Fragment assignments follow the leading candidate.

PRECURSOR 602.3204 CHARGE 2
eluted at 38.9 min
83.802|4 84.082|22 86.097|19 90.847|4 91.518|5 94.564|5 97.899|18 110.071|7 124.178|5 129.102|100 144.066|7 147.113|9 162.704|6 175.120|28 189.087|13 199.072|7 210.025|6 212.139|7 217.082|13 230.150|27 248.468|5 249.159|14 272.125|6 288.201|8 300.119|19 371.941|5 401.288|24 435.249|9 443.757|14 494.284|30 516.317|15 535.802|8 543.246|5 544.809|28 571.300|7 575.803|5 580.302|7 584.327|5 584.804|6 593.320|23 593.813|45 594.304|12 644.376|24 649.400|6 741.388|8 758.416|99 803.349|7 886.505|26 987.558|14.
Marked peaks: 175.120 [y1] | 288.201 [y2] | 401.288 [y3] | 516.317 [y4] | 644.376 [y5] | 758.416 [y6] | 886.505 [y7] | 443.757 [y7++] | 987.558 [y8] | 494.284 [y8++] | 544.809 [y9++] | 217.082 [b2] | 803.349 [b7] | 741.388 [y6-NH3] | 435.249 [y7-NH3++] | 535.802 [y9-H2O++] | 199.072 [b2-H2O] | 300.119 [b3-H2O] | 543.246 [b5-NH3] | 272.125 [b5-NH3++] | 189.087 [a2] | 593.320 [prec-H2O++] | 593.813 [prec-NH3++] | 212.139 [int(TK-H2O)] | 230.150 [int(TK)] | 84.082 [immonium K-NH3] | 86.097 [immonium L/I]
Sequences that fit:
- DTTKNQDILR (weak, 50%)
- DTTKNQDLLR (weak, 50%)
Mass alone cannot separate the I and L versions.
Measured neutral mass: 1202.626 Da

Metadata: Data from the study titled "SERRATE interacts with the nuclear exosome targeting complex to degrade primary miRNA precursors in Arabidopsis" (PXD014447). Organism: Arabidopsis thaliana. Cleavage enzyme: trypsin. Measurements were performed with Q Exactive as the instrument.